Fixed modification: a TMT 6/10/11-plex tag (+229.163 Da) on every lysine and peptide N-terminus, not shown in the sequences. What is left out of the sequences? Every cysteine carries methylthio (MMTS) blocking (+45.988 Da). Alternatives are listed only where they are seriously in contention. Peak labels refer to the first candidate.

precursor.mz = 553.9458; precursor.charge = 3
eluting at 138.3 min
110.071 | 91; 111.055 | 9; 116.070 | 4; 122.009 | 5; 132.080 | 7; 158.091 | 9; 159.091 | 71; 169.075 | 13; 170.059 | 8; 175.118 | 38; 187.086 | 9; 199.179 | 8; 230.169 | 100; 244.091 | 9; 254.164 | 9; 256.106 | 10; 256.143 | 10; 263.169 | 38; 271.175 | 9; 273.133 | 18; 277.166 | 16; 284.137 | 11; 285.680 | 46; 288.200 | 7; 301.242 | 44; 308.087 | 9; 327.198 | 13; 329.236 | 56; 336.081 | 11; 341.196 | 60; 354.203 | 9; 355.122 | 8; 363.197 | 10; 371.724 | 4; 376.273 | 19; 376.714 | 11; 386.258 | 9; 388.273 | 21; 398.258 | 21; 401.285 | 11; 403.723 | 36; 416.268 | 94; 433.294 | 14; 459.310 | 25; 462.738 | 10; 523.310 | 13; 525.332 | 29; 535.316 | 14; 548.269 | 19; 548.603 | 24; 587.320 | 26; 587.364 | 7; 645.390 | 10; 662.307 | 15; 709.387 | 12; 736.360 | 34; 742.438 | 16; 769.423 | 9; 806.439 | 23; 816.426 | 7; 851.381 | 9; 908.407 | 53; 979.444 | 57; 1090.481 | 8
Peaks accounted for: 110.07 immonium H | 158.09 y1-17 | 159.09 immonium W | 175.12 y1 | 230.17 intact tag | 244.09 int(AGD) | 271.18 y2-17 | 277.17 b3(2+) | 288.20 y2 | 301.24 a1 | 308.09 int(CW-28) | 329.24 b1 | 336.08 int(CW) | 341.20 b4(2+) | 376.71 b5(2+) | 388.27 a2 | 398.26 b2-18 | 401.29 y3 | 416.27 b2 | 462.74 b7(2+) | 525.33 a3 | 535.32 b3-18 | 548.27 precursor-17(3+) | 548.60 precursor-17(3+) 13C | 587.36 y4 | 736.36 y5 | 851.38 y6 | 908.41 y7 | 979.44 y8 | 1090.48 y9-17
Likeliest peptide: VSHQAGDCWLIR (confident)
PTMs: only the fixed ones | Formula: C69[13C]4H115N20[15N]O19S2 | Bonds covered: 11 of 11 | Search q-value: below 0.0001 | Source protein: Major vault protein (Mvp, Q62667) | Protein positions: 349-360 | Order not shown by the fragments: none

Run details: Species in the dataset: Mus musculus and Rattus norvegicus. Cleaved with trypsin. The instrument was Q Exactive HF.